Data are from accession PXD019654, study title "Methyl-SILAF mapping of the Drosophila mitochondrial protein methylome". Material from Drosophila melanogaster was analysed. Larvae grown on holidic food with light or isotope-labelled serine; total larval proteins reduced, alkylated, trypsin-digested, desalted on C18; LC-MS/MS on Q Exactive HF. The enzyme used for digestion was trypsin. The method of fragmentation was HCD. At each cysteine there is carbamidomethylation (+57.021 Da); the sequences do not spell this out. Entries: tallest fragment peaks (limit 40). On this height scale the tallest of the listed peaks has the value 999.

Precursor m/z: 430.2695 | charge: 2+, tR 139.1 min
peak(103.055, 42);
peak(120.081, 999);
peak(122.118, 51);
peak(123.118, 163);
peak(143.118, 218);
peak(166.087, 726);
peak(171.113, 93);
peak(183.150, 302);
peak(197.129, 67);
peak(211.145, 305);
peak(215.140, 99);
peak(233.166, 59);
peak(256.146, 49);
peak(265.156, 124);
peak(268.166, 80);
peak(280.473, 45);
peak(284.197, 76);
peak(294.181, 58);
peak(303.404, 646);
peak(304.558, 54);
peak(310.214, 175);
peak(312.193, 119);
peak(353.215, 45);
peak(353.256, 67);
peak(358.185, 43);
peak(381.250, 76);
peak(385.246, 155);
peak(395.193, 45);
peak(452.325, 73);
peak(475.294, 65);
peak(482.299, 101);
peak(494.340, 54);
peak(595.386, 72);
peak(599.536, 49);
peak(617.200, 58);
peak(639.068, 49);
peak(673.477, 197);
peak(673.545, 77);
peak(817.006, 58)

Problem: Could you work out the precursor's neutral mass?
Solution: 858.524 Da, i.e. (m/z − 1.00728) × 2.

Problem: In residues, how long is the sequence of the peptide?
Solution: Number of residues: 8.

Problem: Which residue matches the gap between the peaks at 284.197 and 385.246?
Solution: Here the gap is 101.049, a match for threonine (T) with its residue mass of 101.048.

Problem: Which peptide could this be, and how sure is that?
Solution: GLITPIVF
Match probability: 99%

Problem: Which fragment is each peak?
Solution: 120.081: Imm-F | 143.118: a2 | 166.087: y1 | 171.113: b2 | 183.150: internal PI-CO | 197.129: internal IT-H2O | 211.145: internal PI | 215.140: internal IT | 265.156: y2 | 284.197: b3 | 294.181: internal ITP-H2O | 310.214: internal PIV | 312.193: internal ITP | 385.246: b4 | 475.294: y4 | 482.299: b5 | 595.386: b6